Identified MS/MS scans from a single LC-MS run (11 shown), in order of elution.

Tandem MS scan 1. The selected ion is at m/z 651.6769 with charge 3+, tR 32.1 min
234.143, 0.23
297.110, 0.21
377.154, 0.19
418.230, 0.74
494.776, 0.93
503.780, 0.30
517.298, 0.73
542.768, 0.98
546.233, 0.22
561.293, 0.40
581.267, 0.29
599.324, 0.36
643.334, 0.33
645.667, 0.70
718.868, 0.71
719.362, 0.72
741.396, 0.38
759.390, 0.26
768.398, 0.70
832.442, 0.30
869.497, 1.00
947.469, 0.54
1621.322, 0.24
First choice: IRNANTAKHDTVDVPSSK, probability 0.90
Precursor mass error: +0.7 ppm
Residues the ladder does not order: I1-A7, T11-D13, P15-S16, S17-K18
Ion assignments: y2 234.143, y4 418.230, y5 517.298, y8 832.442, y9 947.469, y10 2+ 542.768, b7 741.396, b8 869.497, b9 2+ 503.780, b10 2+ 561.293, b13 2+ 718.868, b14 2+ 768.398, b9-H2O 2+ 494.776, b14-H2O 2+ 759.390, precursor-H2O 3+ 645.667

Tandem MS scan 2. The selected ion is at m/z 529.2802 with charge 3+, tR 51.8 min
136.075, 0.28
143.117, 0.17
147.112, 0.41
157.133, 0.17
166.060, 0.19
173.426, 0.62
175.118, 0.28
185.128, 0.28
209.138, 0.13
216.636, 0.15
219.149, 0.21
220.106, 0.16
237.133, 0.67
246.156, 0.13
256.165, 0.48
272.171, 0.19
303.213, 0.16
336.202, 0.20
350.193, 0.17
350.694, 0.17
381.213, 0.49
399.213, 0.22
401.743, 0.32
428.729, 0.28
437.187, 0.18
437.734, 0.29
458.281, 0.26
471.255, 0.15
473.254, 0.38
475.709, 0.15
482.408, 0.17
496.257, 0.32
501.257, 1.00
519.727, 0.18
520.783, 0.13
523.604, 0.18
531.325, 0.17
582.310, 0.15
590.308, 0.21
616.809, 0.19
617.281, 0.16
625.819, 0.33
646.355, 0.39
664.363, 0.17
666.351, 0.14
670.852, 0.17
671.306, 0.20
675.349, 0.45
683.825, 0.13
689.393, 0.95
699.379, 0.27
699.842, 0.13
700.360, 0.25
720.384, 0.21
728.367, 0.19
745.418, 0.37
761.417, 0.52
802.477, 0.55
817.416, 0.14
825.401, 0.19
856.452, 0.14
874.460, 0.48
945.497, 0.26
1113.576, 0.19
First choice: VHVHTNHPGLAFEK, probability 0.99
Precursor mass error: +1.7 ppm
Residues the ladder does not order: T5-H7, G9-A11, F12-E13
Ion assignments: y1 147.112, y6 664.363, y7 761.417, y7 2+ 381.213, y10 1113.576, y11 2+ 625.819, y12 2+ 675.349, y13 3+ 496.257, b2 237.133, b3 336.202, b4 473.254, b7 825.401, b11 2+ 582.310, y5-NH3 590.308, y6-H2O 646.355, y11-H2O 2+ 616.809, y12-H2O 2+ 666.351, a2 209.138, precursor-NH3 3+ 523.604

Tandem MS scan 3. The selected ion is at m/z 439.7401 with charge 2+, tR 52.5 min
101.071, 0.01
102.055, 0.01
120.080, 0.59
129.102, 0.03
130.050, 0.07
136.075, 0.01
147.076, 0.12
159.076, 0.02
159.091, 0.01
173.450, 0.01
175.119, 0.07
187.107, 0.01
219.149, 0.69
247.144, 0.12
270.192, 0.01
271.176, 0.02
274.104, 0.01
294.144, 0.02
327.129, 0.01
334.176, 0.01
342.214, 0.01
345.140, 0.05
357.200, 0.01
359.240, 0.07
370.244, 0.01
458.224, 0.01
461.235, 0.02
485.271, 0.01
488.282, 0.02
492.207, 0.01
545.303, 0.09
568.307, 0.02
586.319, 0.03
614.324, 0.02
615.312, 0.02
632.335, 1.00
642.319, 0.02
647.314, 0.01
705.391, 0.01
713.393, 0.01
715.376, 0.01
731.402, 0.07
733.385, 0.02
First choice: FVSGEAIR, probability 0.99
Precursor mass error: -0.1 ppm
Protein: Acetate kinase (ackA, A0ABV1D7H4)
Position in protein: 186-193
Species: Enterocloster hominis
Residues the ladder does not order: A6-I7
Ion assignments: y1 175.119, y3 359.240, y4 488.282, y5 545.303, y6 632.335, y7 731.402, b2 247.144, b3 334.176, y2-H2O 270.192, y2-NH3 271.176, y3-NH3 342.214, y6-H2O 614.324, y6-NH3 615.312, y7-H2O 713.393, y7-H2O 2+ 357.200, a2 219.149, internal VS 187.107, internal SGE 274.104, internal SGEA 345.140, immonium E 102.055, immonium F 120.080

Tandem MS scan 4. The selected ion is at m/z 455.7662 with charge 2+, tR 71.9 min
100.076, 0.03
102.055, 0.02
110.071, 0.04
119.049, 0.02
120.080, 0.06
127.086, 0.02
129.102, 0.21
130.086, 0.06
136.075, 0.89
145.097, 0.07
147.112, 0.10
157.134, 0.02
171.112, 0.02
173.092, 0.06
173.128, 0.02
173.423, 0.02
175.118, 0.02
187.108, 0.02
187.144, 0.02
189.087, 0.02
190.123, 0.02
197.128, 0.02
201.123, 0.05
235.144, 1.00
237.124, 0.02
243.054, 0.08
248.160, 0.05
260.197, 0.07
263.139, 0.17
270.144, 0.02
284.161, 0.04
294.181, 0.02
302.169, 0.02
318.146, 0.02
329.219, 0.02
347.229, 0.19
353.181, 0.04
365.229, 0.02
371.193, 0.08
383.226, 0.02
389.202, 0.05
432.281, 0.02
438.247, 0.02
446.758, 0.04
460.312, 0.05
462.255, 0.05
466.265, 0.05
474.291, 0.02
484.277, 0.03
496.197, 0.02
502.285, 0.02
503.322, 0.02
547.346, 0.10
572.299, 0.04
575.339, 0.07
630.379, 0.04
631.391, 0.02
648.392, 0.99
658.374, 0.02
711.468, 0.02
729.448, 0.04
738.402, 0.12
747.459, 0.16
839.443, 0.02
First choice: YVTSISLK, probability 0.99
Precursor mass error: +0.8 ppm
Protein: Cell wall-binding repeat protein (CLOSTASPAR_00960, C0CVF7)
Position in protein: 42-49
Species: [Clostridium] asparagiforme
Residues the ladder does not order: none
Ion assignments: y1 147.112, y2 260.197, y3 347.229, y4 460.312, y5 547.346, y6 648.392, y7 747.459, b2 263.139, y1-H2O 129.102, y1-NH3 130.086, y3-H2O 329.219, y6-H2O 630.379, y7-H2O 729.448, y7-H2O 2+ 365.229, a2 235.144, precursor-H2O 2+ 446.758, internal VT-CO 173.128, internal TS 189.087, internal VT 201.123, internal TSI-H2O 284.161, internal TSI 302.169, internal TSIS 389.202, immonium Y 136.075

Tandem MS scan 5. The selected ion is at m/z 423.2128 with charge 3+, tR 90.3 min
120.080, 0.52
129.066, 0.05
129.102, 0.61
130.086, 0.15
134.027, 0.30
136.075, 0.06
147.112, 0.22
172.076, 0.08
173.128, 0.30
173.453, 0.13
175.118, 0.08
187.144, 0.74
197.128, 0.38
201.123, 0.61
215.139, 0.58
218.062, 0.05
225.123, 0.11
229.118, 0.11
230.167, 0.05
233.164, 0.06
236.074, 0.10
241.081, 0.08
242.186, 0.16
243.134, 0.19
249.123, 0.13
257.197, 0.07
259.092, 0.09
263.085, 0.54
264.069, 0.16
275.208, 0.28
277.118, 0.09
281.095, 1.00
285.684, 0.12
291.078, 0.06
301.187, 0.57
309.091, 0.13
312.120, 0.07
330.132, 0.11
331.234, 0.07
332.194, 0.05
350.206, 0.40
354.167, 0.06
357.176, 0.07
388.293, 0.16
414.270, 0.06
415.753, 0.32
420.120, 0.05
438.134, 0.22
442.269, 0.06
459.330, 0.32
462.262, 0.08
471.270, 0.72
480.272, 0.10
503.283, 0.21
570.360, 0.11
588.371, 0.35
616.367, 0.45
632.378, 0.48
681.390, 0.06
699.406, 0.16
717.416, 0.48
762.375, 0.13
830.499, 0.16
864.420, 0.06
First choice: C[+58.0055]FEIEEALKK, probability 0.90
Protein: NADP-dependent malic enzyme (WMQ36_26990, A0ABV1DF08)
Position in protein: 140-149
Species: Enterocloster hominis
Ion assignments: y1 147.112, y2 275.208, y3 388.293, y4 459.330, y4 2+ 230.167, y5 588.371, y6 717.416, y7 830.499, y7 2+ 415.753, y8 2+ 480.272, b2 309.091, b3 438.134, y1-H2O 129.102, y1-NH3 130.086, y2-H2O 257.197, y5-H2O 570.360, y5-H2O 2+ 285.684, y6-H2O 699.406, y6-H2O 2+ 350.206, y8-H2O 2+ 471.270, b2-H2O 291.078, b3-H2O 420.120, a1 134.027, a2 281.095, internal EI-CO 215.139, internal EI-H2O 225.123, internal EE-H2O 241.081, internal LK 242.186, internal EI 243.134, internal FE-CO 249.123, internal EE 259.092, internal FE 277.118, internal EEA-H2O 312.120, internal EEA 330.132, internal EALK 442.269, immonium F 120.080

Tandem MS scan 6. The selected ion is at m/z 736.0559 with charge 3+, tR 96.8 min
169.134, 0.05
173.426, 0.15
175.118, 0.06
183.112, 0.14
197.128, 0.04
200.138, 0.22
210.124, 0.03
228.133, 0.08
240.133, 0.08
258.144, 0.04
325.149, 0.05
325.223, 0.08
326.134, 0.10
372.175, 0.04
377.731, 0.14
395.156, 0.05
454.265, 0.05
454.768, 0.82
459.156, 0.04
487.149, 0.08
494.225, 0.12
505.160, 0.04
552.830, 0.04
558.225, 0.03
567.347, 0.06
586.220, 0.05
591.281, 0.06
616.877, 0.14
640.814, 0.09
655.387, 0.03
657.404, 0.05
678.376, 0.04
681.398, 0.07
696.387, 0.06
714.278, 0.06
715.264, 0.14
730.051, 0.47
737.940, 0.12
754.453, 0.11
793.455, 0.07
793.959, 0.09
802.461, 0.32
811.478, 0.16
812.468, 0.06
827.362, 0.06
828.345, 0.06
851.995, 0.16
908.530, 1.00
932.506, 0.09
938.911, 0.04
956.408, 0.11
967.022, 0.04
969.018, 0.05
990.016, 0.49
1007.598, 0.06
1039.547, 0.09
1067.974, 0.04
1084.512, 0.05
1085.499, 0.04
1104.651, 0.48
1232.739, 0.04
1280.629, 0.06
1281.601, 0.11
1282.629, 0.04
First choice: QVDC[+58.0055]VELEKPVPGPGQALIR, probability 0.90
Ion assignments: y1 175.118, y6 657.404, y7 754.453, y7 2+ 377.731, y8 811.478, y9 908.530, y9 2+ 454.768, y10 1007.598, y11 1104.651, y11 2+ 552.830, y12 1232.739, y12 2+ 616.877, y13 2+ 681.398, y14 2+ 737.940, y15 2+ 802.461, y16 2+ 851.995, y17 2+ 932.506, y18 2+ 990.016, y19 2+ 1039.547, b2 228.133, y15-H2O 2+ 793.455, b2-H2O 210.124, b3-H2O 325.149, b3-NH3 326.134, b4-NH3 487.149, b5-NH3 586.220, b6-H2O 714.278, b6-NH3 715.264, b7-H2O 827.362, b7-NH3 828.345, b8-H2O 956.408, b10-H2O 2+ 591.281, b11-NH3 1281.601, b11-H2O 2+ 640.814, a2 200.138, precursor-H2O 3+ 730.051, internal PV-CO 169.134, internal PV 197.128, internal EK-H2O 240.133, internal EK 258.144, internal KPV 325.223, internal ELE 372.175, internal EKPV 454.265, internal DC[+58.0055]VE 505.160, y15-H2O 2+ M+1 793.959

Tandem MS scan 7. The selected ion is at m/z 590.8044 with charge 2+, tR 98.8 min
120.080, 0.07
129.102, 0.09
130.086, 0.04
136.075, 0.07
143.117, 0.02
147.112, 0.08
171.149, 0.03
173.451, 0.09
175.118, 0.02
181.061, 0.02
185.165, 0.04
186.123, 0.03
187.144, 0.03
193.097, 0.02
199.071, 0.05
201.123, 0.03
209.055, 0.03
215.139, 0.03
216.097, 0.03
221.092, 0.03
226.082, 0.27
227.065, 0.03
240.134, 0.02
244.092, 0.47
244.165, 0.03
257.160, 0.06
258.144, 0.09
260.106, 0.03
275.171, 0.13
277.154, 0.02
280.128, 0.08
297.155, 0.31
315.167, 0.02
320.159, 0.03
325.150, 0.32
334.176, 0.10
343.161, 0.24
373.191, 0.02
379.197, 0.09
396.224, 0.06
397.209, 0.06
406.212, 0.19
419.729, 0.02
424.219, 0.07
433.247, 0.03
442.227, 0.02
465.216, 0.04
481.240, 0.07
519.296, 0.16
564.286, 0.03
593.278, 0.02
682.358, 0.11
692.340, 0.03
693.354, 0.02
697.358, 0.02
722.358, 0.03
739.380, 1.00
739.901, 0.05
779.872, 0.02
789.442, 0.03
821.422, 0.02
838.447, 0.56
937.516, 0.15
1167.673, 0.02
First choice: ENVVGYLMQK, probability 0.99
Precursor mass error: -1.3 ppm
Protein: Phosphoglycerate kinase (pgk, C0CYP0)
Position in protein: 177-186
Species: [Clostridium] asparagiforme
Residues the ladder does not order: E1-N2
Ion assignments: y1 147.112, y2 275.171, y3 406.212, y4 519.296, y5 682.358, y6 739.380, y7 838.447, y7 2+ 419.729, y8 937.516, b2 244.092, b3 343.161, b4 442.227, y1-H2O 129.102, y1-NH3 130.086, y2-H2O 257.160, y2-NH3 258.144, y6-NH3 722.358, y7-NH3 821.422, b2-H2O 226.082, b2-NH3 227.065, b3-H2O 325.150, b4-H2O 424.219, b5-H2O 481.240, a2 216.097, a3 315.167, internal GY-CO 193.097, internal GY 221.092, internal MQ 260.106, internal YL 277.154, internal VGY 320.159, internal GYL 334.176, internal LMQ 373.191, internal GYLM 465.216, immonium Y 136.075

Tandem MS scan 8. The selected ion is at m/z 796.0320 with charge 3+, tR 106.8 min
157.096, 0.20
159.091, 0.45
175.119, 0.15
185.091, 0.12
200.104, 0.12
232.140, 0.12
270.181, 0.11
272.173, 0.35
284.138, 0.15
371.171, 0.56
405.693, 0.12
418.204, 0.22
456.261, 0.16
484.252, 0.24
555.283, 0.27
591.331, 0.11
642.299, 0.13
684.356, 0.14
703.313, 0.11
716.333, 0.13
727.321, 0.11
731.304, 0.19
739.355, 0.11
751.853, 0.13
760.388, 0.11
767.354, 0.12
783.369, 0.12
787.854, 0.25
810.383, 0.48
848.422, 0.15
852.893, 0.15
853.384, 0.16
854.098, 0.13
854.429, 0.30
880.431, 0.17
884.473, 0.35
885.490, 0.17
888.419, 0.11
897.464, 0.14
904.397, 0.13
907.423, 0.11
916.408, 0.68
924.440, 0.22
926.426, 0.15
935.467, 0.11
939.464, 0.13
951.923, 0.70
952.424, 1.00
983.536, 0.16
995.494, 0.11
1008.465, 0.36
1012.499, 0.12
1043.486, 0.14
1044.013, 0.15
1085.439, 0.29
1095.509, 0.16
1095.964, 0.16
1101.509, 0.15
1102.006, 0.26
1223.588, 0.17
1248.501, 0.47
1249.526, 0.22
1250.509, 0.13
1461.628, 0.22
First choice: SPWLAGAELGGVYC[+58.0055]NPASHGEGR, probability 0.90
Protein: Phosphoribosylformylglycinamidine synthase (WMQ36_18890, A0ABV1DB76)
Position in protein: 1146-1168
Species: Enterocloster hominis
Ion assignments: y1 175.119, y2 232.140, y4 418.204, y6 642.299, y8 810.383, y8 2+ 405.693, y9 924.440, y10 1085.439, y11 1248.501, y14 1461.628, y14 2+ 731.304, y15 2+ 787.854, y18 2+ 916.408, y19 2+ 951.923, y20 2+ 1008.465, y21 2+ 1101.509, b2 185.091, b3 371.171, b4 484.252, b5 555.283, a2 157.096, a4 456.261, internal AGA 200.104, internal PW 284.138, immonium W 159.091, y19 2+ M+1 952.424, y21 2+ M+1 1102.006

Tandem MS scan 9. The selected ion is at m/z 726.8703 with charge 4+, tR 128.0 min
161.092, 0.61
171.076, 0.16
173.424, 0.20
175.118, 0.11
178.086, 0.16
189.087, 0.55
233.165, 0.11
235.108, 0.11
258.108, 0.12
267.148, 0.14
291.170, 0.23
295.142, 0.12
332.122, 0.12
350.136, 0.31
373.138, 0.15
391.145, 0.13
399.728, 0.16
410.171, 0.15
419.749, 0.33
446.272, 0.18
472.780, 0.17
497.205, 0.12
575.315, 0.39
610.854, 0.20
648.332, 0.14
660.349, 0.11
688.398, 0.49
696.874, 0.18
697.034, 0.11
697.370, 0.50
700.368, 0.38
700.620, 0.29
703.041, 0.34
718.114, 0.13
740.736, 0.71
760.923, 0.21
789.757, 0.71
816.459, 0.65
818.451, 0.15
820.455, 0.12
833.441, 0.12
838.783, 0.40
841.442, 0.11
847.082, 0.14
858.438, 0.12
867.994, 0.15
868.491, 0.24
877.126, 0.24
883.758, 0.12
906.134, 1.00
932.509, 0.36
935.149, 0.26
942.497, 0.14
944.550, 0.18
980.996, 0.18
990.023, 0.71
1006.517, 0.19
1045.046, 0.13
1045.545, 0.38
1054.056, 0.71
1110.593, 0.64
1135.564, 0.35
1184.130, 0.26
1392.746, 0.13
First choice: TSSDFFLQDETLKGDYLKQLEATVR, probability 0.99
Precursor mass error: -1.1 ppm
Protein: Zinc-ribbon domain-containing protein (ABID13_002688, A0AA41FLN2)
Position in protein: 370-394
Species: Enterocloster citroniae
Residues the ladder does not order: T11-L12, G14-D15, Y16-L17, A22-V24
Ion assignments: y1 175.118, y4 446.272, y5 575.315, y6 688.398, y7 816.459, y8 944.550, y8 2+ 472.780, y10 2+ 610.854, y12 1392.746, y12 2+ 696.874, y13 2+ 760.923, y15 2+ 867.994, y16 2+ 932.509, y17 2+ 990.023, y17 3+ 660.349, y18 2+ 1054.056, y18 3+ 703.041, y19 2+ 1110.593, y19 3+ 740.736, y20 2+ 1184.130, y20 3+ 789.757, y21 3+ 838.783, y22 3+ 877.126, y23 3+ 906.134, y24 3+ 935.149, b2 189.087, b4 391.145, y7-H2O 2+ 399.728, y18-H2O 2+ 1045.046, y18-NH3 2+ 1045.545, b2-H2O 171.076, b3-H2O 258.108, b4-H2O 373.138, a2 161.092, internal FF-CO 267.148, internal FF 295.142, internal SDF-H2O 332.122, internal SDF 350.136, internal DFF 410.171, internal SDFF 497.205, y15 2+ M+1 868.491

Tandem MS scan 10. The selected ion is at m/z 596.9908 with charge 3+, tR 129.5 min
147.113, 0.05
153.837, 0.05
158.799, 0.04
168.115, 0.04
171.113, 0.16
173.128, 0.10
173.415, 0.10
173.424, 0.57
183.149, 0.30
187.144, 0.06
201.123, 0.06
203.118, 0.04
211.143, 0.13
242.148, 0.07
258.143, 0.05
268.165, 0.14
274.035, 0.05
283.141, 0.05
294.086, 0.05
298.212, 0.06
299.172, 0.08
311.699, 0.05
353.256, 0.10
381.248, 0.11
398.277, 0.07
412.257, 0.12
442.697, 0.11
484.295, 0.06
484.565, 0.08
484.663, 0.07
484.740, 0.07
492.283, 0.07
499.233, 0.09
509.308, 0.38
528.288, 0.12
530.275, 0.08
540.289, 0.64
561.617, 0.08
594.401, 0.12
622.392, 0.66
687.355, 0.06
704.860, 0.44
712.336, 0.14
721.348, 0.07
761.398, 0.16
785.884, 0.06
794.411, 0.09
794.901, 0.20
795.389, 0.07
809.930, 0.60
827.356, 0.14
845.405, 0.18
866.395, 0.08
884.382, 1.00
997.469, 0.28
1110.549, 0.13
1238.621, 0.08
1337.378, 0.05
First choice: GLPIGLQLIGDC[+58.0055]FKEK, probability 0.90
Ion assignments: y1 147.113, y5 712.336, y6 827.356, y7 884.382, y7 2+ 442.697, y8 997.469, y8 2+ 499.233, y9 1110.549, y12 2+ 704.860, y13 2+ 761.398, y14 2+ 809.930, y14 3+ 540.289, b2 171.113, b3 268.165, b4 381.248, b12 1238.621, y2-H2O 258.143, a4 353.256, internal LP-CO 183.149, internal LP 211.143, internal LQ 242.148, internal GLQ 299.172, internal IGLQ 412.257, internal PIGLQ 509.308, internal PIGLQL 622.392

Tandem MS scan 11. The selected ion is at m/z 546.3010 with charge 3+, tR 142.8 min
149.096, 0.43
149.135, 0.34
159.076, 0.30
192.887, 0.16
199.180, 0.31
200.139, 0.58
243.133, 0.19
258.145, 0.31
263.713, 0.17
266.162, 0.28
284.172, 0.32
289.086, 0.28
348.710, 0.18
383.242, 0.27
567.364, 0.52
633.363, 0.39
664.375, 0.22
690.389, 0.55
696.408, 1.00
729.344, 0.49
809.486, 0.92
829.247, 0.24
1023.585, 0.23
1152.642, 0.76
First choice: TGVNIEDVLEAIVHK, probability 0.99
Precursor mass error: -1.2 ppm
Residues the ladder does not order: T1-G2, A11-I12, H14-K15
Ion assignments: y2 284.172, y3 383.242, y5 567.364, y6 696.408, y6 2+ 348.710, y7 809.486, y9 1023.585, y10 1152.642, y11 2+ 633.363, y12 2+ 690.389, b2 159.076, b3 258.145, b7 729.344, y2-H2O 266.162, internal IE 243.133

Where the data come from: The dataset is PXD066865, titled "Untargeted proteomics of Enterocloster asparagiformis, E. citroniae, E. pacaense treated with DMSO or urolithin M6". Recorded for this sample: material: cell lysate; treatment: vehicle (DMSO); time: 4 h. Protease: trypsin. Acquisition was done on Orbitrap Fusion.